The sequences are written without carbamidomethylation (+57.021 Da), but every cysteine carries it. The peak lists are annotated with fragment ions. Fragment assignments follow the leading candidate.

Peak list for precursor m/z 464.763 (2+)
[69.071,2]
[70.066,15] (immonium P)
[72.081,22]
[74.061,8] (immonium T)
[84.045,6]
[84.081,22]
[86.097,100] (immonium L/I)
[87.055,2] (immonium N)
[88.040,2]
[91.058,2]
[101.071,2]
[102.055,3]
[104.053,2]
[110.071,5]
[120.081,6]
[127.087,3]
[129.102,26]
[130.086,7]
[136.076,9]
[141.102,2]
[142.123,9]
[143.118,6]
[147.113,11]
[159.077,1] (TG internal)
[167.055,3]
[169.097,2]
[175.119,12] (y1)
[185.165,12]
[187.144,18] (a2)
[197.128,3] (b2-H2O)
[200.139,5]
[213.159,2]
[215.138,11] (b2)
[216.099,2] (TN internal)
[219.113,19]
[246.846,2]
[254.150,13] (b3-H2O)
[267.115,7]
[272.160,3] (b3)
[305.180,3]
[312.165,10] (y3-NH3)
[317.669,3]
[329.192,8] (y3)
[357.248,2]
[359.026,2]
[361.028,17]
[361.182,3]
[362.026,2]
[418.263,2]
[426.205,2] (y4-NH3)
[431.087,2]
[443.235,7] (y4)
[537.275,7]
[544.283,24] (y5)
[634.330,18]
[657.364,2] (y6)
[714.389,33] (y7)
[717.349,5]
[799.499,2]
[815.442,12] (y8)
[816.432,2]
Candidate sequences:
- ITGITNPGR	0.99
Modified residues: none
Chemical formula: C39H69N13O13
Theoretical neutral mass: 927.5138 Da
Share of listed intensity explained: 52%
Cleavages seen: 7 of 8
Source protein: T-complex protein 1 subunit delta (DPMN_101754, A0A9D4LKH8)
Neutral mass: 927.511 Da
Residues the ladder does not order: P7-G8

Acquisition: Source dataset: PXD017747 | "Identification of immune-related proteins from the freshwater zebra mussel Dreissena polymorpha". Source organism: Dreissena polymorpha. Proteolytic enzyme: trypsin. Source instrument: Q Exactive HF.